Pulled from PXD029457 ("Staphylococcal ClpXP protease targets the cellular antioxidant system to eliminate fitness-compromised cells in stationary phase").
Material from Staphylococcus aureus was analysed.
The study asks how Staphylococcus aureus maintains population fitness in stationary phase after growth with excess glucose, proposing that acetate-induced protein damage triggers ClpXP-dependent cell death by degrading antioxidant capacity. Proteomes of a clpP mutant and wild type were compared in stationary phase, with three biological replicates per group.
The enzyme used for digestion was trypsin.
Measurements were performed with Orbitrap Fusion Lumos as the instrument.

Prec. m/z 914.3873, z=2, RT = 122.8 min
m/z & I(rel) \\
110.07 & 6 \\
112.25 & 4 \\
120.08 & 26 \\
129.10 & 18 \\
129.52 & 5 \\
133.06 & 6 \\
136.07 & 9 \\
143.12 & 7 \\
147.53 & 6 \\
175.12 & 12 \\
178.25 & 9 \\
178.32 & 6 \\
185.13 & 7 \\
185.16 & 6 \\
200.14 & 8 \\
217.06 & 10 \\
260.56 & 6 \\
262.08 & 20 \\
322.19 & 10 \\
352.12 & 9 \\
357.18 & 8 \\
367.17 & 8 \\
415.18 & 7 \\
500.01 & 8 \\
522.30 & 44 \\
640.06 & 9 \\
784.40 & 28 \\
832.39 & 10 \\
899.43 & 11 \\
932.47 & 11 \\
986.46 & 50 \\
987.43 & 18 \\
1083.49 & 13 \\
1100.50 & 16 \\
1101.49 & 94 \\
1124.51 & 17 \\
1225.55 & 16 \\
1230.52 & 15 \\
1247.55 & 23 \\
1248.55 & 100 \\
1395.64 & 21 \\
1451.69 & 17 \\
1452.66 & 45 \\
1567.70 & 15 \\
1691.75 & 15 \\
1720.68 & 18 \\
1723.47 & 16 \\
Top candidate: M(+15.99)NNGFFN(+0.98)SDFDSIFR
Assignment confidence: fairly confident
Other possibilities: none close
PTMs: oxidation on M1 and deamidation on N7 | Formula: C81H110N20O27S | Calculated monoisotopic mass: 1826.7570 Da | Matched intensity: 54% | Cleavages seen: 10 of 14 | Protein: ATP-dependent Clp protease ATP-binding subunit ClpL (clpL, Q99R88) | Location: 1-15 | Organism: Staphylococcus aureus | Order not fixed by the main ion series: M1-N2, G4-F5, F10-D11, S12-I13
Peak annotations: 175.12 y1 | 322.19 y2 | 522.30 y4 | 784.40 y6 | 899.43 y7 | 986.46 y8 | 1101.49 y9 | 1248.55 y10 | 1452.66 y12 | 262.08 b2 | 1083.49 y9-H2O | 120.08 imm F